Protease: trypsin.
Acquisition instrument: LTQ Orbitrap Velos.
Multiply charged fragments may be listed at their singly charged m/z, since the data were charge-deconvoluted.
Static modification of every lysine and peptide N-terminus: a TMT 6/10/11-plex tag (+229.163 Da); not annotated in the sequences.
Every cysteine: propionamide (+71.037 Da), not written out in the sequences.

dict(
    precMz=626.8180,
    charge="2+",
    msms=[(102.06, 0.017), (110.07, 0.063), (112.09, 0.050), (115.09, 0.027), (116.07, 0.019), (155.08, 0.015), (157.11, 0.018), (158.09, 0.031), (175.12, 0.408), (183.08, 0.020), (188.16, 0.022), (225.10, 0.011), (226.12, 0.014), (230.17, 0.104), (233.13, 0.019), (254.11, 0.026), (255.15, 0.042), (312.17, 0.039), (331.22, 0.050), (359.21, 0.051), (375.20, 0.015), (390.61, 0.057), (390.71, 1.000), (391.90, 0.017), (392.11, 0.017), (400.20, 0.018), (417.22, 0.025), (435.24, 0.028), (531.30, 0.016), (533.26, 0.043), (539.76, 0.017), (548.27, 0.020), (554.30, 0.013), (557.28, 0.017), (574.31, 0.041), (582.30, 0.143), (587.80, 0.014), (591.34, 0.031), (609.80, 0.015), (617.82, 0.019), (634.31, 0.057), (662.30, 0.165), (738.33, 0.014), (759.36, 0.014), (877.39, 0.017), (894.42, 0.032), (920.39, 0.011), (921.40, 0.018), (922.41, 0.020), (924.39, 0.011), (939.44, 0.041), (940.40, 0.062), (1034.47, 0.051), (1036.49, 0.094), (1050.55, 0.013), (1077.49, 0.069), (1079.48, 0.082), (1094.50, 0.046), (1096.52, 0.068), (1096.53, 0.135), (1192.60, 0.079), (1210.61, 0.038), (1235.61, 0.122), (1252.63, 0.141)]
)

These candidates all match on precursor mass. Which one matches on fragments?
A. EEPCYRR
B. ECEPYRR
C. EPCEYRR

B = ECEPYRR. Matched b and y ion counts: 7 for A, 10 for B and 8 for C.

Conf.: 99%
Peak annotations:
- y1, 175.12
- y2, 331.22
- y4, 591.34
- y6, 894.42
- b1, 359.21
- b2, 533.26
- b3, 662.30
- b4, 759.36
- b5, 922.41
- b6^2+, 539.76
- y1-H2O, 157.11
- y1-NH3, 158.09
- y4-NH3, 574.31
- y6-NH3, 877.39
- a3, 634.31
- prec-H2O^2+, 617.82
- prec, 1252.63
- internal PYR, 417.22
- imm E, 102.06
- imm R-NH3, 112.09
- cleaved tag, 230.17